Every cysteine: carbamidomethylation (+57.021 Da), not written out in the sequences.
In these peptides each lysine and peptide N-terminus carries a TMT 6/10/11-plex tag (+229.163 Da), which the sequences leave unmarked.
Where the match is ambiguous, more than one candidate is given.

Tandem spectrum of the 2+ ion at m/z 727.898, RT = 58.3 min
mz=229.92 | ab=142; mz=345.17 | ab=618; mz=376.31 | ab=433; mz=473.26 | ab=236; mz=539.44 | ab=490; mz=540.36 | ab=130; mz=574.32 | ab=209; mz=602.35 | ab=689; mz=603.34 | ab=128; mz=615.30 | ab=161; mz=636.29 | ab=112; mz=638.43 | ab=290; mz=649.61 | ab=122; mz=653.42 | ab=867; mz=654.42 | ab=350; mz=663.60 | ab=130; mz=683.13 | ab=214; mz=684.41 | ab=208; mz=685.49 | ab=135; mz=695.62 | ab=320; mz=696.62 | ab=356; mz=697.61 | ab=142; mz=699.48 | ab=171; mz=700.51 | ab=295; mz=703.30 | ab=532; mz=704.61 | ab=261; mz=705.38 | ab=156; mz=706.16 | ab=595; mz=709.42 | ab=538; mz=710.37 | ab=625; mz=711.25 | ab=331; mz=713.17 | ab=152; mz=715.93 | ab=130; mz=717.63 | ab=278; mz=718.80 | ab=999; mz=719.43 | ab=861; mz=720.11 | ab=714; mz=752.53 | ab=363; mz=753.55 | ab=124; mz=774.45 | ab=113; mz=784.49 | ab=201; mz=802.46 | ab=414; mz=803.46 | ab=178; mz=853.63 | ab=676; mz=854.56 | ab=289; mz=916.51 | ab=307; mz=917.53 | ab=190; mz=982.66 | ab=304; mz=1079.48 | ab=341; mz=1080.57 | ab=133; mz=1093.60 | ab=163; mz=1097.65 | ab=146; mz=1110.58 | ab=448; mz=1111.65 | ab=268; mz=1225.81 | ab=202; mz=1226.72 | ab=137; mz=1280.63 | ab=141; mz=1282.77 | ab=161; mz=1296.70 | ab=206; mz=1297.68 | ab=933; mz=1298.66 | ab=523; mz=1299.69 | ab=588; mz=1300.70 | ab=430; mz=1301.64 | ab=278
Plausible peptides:
- DQETVNYK (confidence 99%)
Calculated mass: 1453.7819 Da | Backbone bonds with an ion: 7 of 7 | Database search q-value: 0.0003 | Observed mass: 1453.781 Da | Residues the ladder does not order: none
What each peak is:
- b1, 345.17
- y1, 376.31
- b2, 473.26
- y2, 539.44
- y2 isotope, 540.36
- a3, 574.32
- b3, 602.35
- b3 isotope, 603.34
- y3, 653.42
- y3 isotope, 654.42
- b4, 703.30
- precursor-18^2, 718.80
- y4, 752.53
- y4 isotope, 753.55
- a5, 774.45
- b5-18, 784.49
- b5, 802.46
- b5 isotope, 803.46
- y5, 853.63
- y5 isotope, 854.56
- b6, 916.51
- b6 isotope, 917.53
- y6, 982.66
- b7, 1079.48
- b7 isotope, 1080.57
- y7-17, 1093.60
- y7, 1110.58
- y7 isotope, 1111.65

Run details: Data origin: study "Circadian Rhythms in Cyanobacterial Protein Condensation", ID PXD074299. The origin of the sample is Synechococcus elongatus PCC 7942 = FACHB-805. The sample: strain: PCC 7942; time: dawn; extract: insoluble pellet fraction. Proteolysis: trypsin. How were the spectra acquired? On Orbitrap Fusion Lumos, using CID. Fragment masses are of low resolution, good to about 0.5 m/z.